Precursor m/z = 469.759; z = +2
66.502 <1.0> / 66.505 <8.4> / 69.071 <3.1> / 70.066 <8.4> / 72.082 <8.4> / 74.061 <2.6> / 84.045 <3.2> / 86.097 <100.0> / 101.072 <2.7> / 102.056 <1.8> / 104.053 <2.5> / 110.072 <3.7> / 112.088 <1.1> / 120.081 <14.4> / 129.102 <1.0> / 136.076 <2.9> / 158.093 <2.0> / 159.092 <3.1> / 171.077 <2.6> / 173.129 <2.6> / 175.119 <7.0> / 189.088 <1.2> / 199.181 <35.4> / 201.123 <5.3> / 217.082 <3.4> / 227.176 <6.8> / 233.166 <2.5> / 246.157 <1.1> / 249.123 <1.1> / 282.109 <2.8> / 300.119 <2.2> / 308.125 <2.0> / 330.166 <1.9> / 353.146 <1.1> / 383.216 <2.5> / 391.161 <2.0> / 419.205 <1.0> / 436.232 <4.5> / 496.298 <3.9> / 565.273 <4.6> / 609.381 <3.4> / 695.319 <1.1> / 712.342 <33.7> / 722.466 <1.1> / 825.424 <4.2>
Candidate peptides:
1. IIFENFR (99%)
Elemental formula: C45H67N11O11
Monoisotopic mass: 937.5022 Da
Explained intensity: 72%
Bonds covered: 5 of 6
From protein: Endoribonuclease L-PSP (Pden_3051, A1B6I8)
Protein positions: 55-61
Taxon: Paracoccus denitrificans
Neutral mass: 937.503 Da
Stretches of unproven order: N5-F6
Assigned peaks:
84.045	immonium E-H2O
86.097	immonium L/I
102.056	immonium E
112.088	immonium R-NH3
120.081	immonium F
158.093	y1-NH3
175.119	y1
199.181	a2
227.176	b2
391.161	internal-FEN
419.205	y3-NH3
436.232	y3
565.273	y4
695.319	y5-NH3
712.342	y5
825.424	y6

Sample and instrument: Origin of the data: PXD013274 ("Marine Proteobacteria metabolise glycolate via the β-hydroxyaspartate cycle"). The origin of the sample is Paracoccus denitrificans PD1222. Recorded for this sample: strain: PD1222; material: cells; time: mid-exponential phase; extract: SDS lysate, tryptic peptides (SP3). The enzyme used for digestion was trypsin. Tandem mass spectra were obtained on Q Exactive.